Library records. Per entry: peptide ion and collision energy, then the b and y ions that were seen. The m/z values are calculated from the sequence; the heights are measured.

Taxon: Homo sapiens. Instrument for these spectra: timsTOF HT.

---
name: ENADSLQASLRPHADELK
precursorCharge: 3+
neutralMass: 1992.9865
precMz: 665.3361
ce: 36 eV
peaks:
  - [244.093, 34, "b2"]
  - [260.197, 31, "y2"]
  - [315.130, 33, "b3"]
  - [389.239, 13, "y3"]
  - [430.157, 25, "b4"]
  - [504.266, 45, "y4"]
  - [575.304, 17, "y5"]
  - [583.320, 32, "y10++"]
  - [618.838, 47, "y11++"]
  - [682.868, 100, "y12++"]
  - [712.362, 24, "y6"]
  - [739.410, 58, "y13++"]
  - [782.926, 26, "y14++"]
  - [809.415, 27, "y7"]
  - [840.439, 51, "y15++"]
  - [875.958, 33, "y16++"]
  - [924.448, 34, "b17++"]
  - [932.979, 30, "y17++"]
  - [1078.600, 24, "y9"]
  - [1236.670, 16, "y11"]
  - [1605.762, 10, "b15"]

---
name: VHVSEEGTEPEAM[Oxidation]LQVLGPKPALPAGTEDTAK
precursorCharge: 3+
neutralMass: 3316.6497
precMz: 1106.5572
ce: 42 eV
peaks:
  - [319.198, 78, "y3"]
  - [336.203, 41, "b3"]
  - [423.235, 58, "b4"]
  - [552.278, 46, "b5"]
  - [681.320, 30, "b6"]
  - [726.888, 100, "y15++"]
  - [839.389, 41, "b8"]
  - [968.432, 60, "b9"]
  - [1065.485, 68, "b10"]
  - [1073.547, 59, "y11"]
  - [1074.536, 71, "b20++"]
  - [1175.620, 24, "y23++"]
  - [1194.527, 23, "b11"]
  - [1265.564, 68, "b12"]
  - [1319.176, 69, "y26++"]
  - [1383.697, 55, "y27++"]

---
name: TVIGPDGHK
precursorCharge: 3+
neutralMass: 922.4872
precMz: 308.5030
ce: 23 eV
peaks:
  - [277.140, 16, "y5++"]
  - [284.172, 10, "y2"]
  - [314.207, 14, "b3"]
  - [341.193, 18, "y3"]
  - [456.220, 40, "y4"]
  - [553.273, 29, "y5"]
  - [610.294, 100, "y6"]
  - [723.378, 13, "y7"]

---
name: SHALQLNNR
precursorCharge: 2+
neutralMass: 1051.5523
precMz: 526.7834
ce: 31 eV
peaks:
  - [225.098, 24, "b2"]
  - [289.162, 12, "y2"]
  - [296.135, 18, "b3"]
  - [403.205, 13, "y3"]
  - [409.219, 18, "b4"]
  - [516.289, 10, "y4"]
  - [537.278, 9, "b5"]
  - [644.347, 26, "y5"]
  - [650.362, 8, "b6"]
  - [757.432, 57, "y6"]
  - [828.469, 100, "y7"]
  - [878.448, 8, "b8"]

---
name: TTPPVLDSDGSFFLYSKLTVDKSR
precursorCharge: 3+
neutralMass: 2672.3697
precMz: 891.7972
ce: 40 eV
peaks:
  - [203.103, 22, "b2"]
  - [262.151, 47, "y2"]
  - [390.246, 50, "y3"]
  - [397.208, 39, "b4"]
  - [409.740, 26, "y7++"]
  - [473.788, 35, "y8++"]
  - [496.277, 25, "b5"]
  - [505.273, 34, "y4"]
  - [517.304, 52, "y9++"]
  - [598.835, 31, "y10++"]
  - [604.341, 13, "y5"]
  - [609.361, 47, "b6"]
  - [655.377, 44, "y11++"]
  - [705.389, 69, "y6"]
  - [724.388, 23, "b7"]
  - [728.912, 37, "y12++"]
  - [802.446, 14, "y13++"]
  - [811.420, 21, "b8"]
  - [818.473, 67, "y7"]
  - [845.962, 39, "y14++"]
  - [874.473, 32, "y15++"]
  - [926.447, 32, "b9"]
  - [928.459, 15, "b17++"]
  - [931.986, 15, "y16++"]
  - [946.568, 36, "y8"]
  - [975.502, 35, "y17++"]
  - [983.468, 15, "b10"]
  - [985.001, 20, "b18++"]
  - [1033.016, 100, "y18++"]
  - [1033.600, 17, "y9"]
  - [1085.059, 25, "b20++"]
  - [1089.557, 72, "y19++"]
  - [1139.092, 40, "y20++"]
  - [1187.618, 68, "y21++"]
  - [1196.663, 26, "y10"]
  - [1206.620, 15, "b22++"]
  - [1217.568, 19, "b12"]
  - [1236.145, 61, "y22++"]
  - [1309.747, 12, "y11"]

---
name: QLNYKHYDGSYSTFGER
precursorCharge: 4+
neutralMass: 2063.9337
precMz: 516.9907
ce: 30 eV
peaks:
  - [304.162, 100, "y2"]
  - [356.193, 74, "b3"]
  - [361.183, 56, "y3"]
  - [474.240, 69, "b7++"]
  - [508.251, 59, "y4"]
  - [609.299, 37, "y5"]
  - [696.331, 37, "y6"]

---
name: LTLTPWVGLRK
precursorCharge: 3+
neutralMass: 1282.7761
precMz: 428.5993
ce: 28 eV
peaks:
  - [303.214, 66, "y2"]
  - [379.737, 100, "y6++"]
  - [428.264, 72, "y7++"]
  - [473.319, 42, "y4"]
  - [572.388, 37, "y5"]
  - [758.467, 72, "y6"]
  - [855.520, 97, "y7"]
  - [956.568, 27, "y8"]

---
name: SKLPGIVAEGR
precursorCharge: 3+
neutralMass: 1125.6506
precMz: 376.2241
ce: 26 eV
peaks:
  - [232.140, 90, "y2"]
  - [329.218, 48, "b3"]
  - [432.220, 39, "y4"]
  - [476.777, 46, "b10++"]
  - [483.293, 100, "b5"]
  - [531.289, 78, "y5"]
  - [596.377, 100, "b6"]
  - [644.373, 67, "y6"]

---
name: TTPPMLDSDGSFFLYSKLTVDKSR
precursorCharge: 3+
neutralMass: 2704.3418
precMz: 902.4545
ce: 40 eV
peaks:
  - [390.246, 45, "y3"]
  - [409.740, 66, "y7++"]
  - [473.788, 49, "y8++"]
  - [505.273, 34, "y4"]
  - [517.304, 44, "y9++"]
  - [528.249, 26, "b5"]
  - [598.835, 21, "y10++"]
  - [641.333, 17, "b6"]
  - [655.377, 51, "y11++"]
  - [705.389, 57, "y6"]
  - [756.360, 31, "b7"]
  - [818.473, 28, "y7"]
  - [874.473, 52, "y15++"]
  - [946.568, 17, "y8"]
  - [958.419, 19, "b9"]
  - [975.502, 30, "y17++"]
  - [1000.987, 25, "b18++"]
  - [1033.016, 46, "y18++"]
  - [1033.600, 28, "y9"]
  - [1051.511, 30, "b19++"]
  - [1089.557, 32, "y19++"]
  - [1155.078, 37, "y20++"]
  - [1158.559, 28, "b21++"]
  - [1196.663, 34, "y10"]
  - [1203.604, 34, "y21++"]
  - [1252.130, 100, "y22++"]
  - [1266.122, 24, "b23++"]
  - [1309.747, 25, "y11"]

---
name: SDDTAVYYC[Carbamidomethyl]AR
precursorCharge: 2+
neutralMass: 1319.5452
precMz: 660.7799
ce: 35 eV
peaks:
  - [318.093, 70, "b3"]
  - [406.187, 64, "y3"]
  - [419.141, 96, "b4"]
  - [490.178, 67, "b5"]
  - [569.250, 69, "y4"]
  - [589.246, 25, "b6"]
  - [732.313, 100, "y5"]
  - [831.382, 62, "y6"]
  - [902.419, 38, "y7"]
  - [1003.467, 28, "y8"]
  - [1075.404, 40, "b9"]
  - [1118.494, 43, "y9"]

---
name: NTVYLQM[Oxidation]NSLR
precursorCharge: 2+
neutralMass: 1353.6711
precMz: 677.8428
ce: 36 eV
peaks:
  - [216.098, 26, "b2"]
  - [288.203, 30, "y2"]
  - [315.166, 30, "b3"]
  - [375.235, 19, "y3"]
  - [478.230, 30, "b4"]
  - [489.278, 20, "y4"]
  - [591.314, 17, "b5"]
  - [636.313, 77, "y5"]
  - [719.372, 27, "b6"]
  - [764.372, 100, "y6"]
  - [877.456, 89, "y7"]
  - [1040.519, 85, "y8"]
  - [1139.588, 59, "y9"]

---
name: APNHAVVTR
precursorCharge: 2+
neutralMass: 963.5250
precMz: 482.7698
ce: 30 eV
peaks:
  - [276.167, 5, "y2"]
  - [283.140, 6, "b3"]
  - [375.235, 25, "y3"]
  - [420.199, 14, "b4"]
  - [474.303, 58, "y4"]
  - [491.236, 8, "b5"]
  - [545.341, 100, "y5"]
  - [590.305, 8, "b6"]
  - [682.399, 79, "y6"]
  - [689.373, 5, "b7"]
  - [790.421, 4, "b8"]
  - [796.442, 69, "y7"]
  - [893.495, 10, "y8"]

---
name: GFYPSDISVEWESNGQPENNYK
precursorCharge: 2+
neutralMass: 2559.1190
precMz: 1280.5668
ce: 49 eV
peaks:
  - [310.176, 11, "y2"]
  - [424.219, 14, "y3"]
  - [538.262, 13, "y4"]
  - [552.245, 8, "b5"]
  - [667.272, 15, "b6"]
  - [667.305, 8, "y5"]
  - [764.357, 31, "y6"]
  - [780.356, 33, "b7"]
  - [892.416, 8, "y7"]
  - [949.437, 14, "y8"]
  - [1063.480, 9, "y9"]
  - [1150.512, 7, "y10"]
  - [1279.555, 7, "y11"]
  - [1281.579, 100, "b11"]
  - [1465.634, 10, "y12"]
  - [1497.653, 7, "b13"]
  - [1611.696, 13, "b14"]
  - [1668.718, 13, "b15"]

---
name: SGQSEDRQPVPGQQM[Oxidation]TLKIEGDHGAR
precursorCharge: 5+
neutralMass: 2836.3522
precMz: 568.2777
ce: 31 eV
peaks:
  - [303.178, 32, "y3"]
  - [360.151, 23, "b4"]
  - [440.236, 31, "y4"]
  - [491.757, 100, "y9++"]
  - [542.755, 61, "b10++"]
  - [612.285, 30, "y6"]
  - [736.370, 38, "y13++"]
  - [741.327, 47, "y7"]
  - [828.910, 22, "y15++"]
  - [854.411, 25, "y8"]
  - [877.436, 31, "y16++"]
  - [888.381, 26, "b8"]
  - [982.506, 28, "y9"]
  - [985.433, 50, "b9"]
  - [1084.502, 18, "b10"]
  - [1296.609, 20, "b24++"]